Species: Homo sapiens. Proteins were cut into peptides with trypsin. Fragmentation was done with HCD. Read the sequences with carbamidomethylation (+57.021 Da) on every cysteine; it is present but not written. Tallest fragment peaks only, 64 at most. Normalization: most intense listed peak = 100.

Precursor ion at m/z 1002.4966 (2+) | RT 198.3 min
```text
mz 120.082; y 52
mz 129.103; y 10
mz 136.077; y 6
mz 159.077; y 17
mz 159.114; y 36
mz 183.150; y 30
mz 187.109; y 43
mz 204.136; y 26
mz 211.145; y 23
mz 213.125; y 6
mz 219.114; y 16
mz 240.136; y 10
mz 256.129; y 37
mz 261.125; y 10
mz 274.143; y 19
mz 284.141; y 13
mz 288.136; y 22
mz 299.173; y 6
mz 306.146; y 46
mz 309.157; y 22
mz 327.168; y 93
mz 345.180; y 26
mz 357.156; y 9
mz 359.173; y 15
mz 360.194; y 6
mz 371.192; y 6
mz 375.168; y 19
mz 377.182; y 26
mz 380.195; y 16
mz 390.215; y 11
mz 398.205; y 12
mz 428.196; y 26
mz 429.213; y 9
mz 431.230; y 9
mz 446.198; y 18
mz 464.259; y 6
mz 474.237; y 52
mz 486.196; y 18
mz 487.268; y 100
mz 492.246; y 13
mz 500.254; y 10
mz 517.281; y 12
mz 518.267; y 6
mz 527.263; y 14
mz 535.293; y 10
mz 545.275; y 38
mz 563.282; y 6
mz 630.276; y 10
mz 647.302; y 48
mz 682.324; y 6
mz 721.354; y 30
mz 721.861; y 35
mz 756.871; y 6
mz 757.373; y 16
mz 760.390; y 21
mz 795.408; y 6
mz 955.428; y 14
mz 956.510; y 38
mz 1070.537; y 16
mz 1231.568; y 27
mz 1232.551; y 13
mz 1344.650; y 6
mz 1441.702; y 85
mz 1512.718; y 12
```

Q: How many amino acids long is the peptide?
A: Number of residues: 18.

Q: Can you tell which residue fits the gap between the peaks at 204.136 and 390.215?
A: The gap is 186.079, which matches tryptophan (W), residue mass 186.079.

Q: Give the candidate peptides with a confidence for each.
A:
#1 SVSAFAPICN(deam)PVLCPWGK, 99%

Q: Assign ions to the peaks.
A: 487.268 is y_4, 327.168 is b_4-H2O, 1441.702 is y_12, 474.237 is b_5-H2O, 120.082 is Imm-F, 647.302 is y_5, 306.146 is int SAF, 187.109 is b_2, 545.275 is b_6-H2O, 956.510 is y_8, 256.129 is b_3-H2O, 159.114 is a_2, 721.861 is y_12++ 13C, 183.150 is int PI-CO, 721.354 is y_12++, 1231.568 is y_10, 345.180 is b_4, 204.136 is y_2, 377.182 is int SAFA, 211.145 is int PI, 288.136 is int SAF-H2O, 760.390 is y_6, 274.143 is b_3, 159.077 is int SA, 219.114 is int AF, 492.246 is b_5, 284.141 is int PW, 1512.718 is y_13, 390.215 is y_3, 630.276 is y_5-NH3, 535.293 is a_6, 129.103 is y_1-H2O, 563.282 is b_6, 682.324 is int PICN(deam)PV, 756.871 is y_13++, 1344.650 is y_11